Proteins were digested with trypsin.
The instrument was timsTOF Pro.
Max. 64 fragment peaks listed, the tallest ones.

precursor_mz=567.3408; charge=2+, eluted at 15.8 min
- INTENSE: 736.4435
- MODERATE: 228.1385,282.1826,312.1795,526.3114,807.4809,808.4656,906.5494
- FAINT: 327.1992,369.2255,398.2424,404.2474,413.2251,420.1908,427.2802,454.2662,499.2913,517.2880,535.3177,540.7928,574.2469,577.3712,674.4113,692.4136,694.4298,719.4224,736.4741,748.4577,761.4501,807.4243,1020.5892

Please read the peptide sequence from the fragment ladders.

The precursor ion (m/z 567.3408, charge 2+) has a neutral mass of 1132.667 Da.

The y ladder begins at 19.018 (water plus a proton) and is read from the C-terminus:
y2 312.1795: +293.1617 = possibly H + R (order not shown)
y3 413.2251: +101.0456 = T
y4 526.3114: +113.0863 = L/I
y6 736.4435: +210.1321 = possibly L/I + P (order not shown)
y7 807.4809: +71.0374 = A
y8 906.5494: +99.0685 = V
y9 1020.5892: +114.0398 = N
From the last y ion to the whole peptide (MH+): 113.09 = L/I

b series, read from the N-terminus, beginning at a proton (1.007):
b2 228.1385: +227.1312 = possibly A + R, or L/I + N, or Q + V (order not shown)
b3 327.1992: +99.0607 = V
b4 398.2424: +71.0432 = A

So far the sequence reads LNVA(210.1321 Da)LT(293.1617 Da), with masses in place of the unread parts. Each L may be isoleucine.

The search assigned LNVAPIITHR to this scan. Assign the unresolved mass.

- PI: calculated 210.137, observed 210.1321
- HR: calculated 293.160, observed 293.1617
Whole peptide: calculated 1132.672 Da, measured 1132.667.

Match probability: 99%
Matched peaks:
b2 228.1385
internal API 282.1826
y2 312.1795
b3 327.1992
b4 398.2424
y7++ 404.2474
y3 413.2251
y4 526.3114
y6-NH3 719.4224
y6 736.4435
y7 807.4809
y8 906.5494
y9 1020.5892